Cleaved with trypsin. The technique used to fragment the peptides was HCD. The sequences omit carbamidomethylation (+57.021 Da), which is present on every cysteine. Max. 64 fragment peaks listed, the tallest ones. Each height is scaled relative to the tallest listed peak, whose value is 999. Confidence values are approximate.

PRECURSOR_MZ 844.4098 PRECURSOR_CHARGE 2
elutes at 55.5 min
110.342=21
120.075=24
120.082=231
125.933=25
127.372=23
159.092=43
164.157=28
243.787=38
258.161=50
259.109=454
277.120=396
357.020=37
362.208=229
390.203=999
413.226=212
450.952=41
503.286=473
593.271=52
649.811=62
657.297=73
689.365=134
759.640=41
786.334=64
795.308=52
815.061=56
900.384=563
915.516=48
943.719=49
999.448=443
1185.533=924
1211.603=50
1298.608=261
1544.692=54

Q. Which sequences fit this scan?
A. (ac)-SFLIWVNEEDHTR (99%)

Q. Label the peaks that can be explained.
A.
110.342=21 ?
120.075=24 ?
120.082=231 F immonium
125.933=25 ?
127.372=23 ?
159.092=43 W immonium
164.157=28 ?
243.787=38 ?
258.161=50 y2-H2O
259.109=454 b2-H2O
277.120=396 b2
357.020=37 ?
362.208=229 a3
390.203=999 b3
413.226=212 y3
450.952=41 ?
503.286=473 b4
593.271=52 y9²⁺
649.811=62 y10²⁺
657.297=73 y5
689.365=134 b5
759.640=41 ?
786.334=64 y6
795.308=52 ?
815.061=56 ?
900.384=563 y7
915.516=48 ?
943.719=49 ?
999.448=443 y8
1185.533=924 y9
1211.603=50 ?
1298.608=261 y10
1544.692=54 ?

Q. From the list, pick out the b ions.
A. b2, b3, b4 and b5.

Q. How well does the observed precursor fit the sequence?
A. Since the calculated m/z is 844.4074, the error works out to +2.9 ppm.

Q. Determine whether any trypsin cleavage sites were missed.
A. No site was missed.